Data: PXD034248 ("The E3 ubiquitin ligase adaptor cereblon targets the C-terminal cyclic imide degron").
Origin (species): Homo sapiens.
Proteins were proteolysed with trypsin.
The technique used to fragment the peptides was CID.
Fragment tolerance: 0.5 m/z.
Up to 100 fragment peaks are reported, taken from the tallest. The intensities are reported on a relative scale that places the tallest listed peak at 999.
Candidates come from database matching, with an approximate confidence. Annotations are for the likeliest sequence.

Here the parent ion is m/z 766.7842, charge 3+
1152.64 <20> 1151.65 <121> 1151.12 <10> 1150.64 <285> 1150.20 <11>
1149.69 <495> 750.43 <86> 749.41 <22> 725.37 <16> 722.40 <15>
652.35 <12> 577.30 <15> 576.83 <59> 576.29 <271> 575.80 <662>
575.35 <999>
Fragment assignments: {"b_11 or y_10": 1149.69}
Rank 1: AFLRSSTSEGLLLKIDPLLPK - 0.60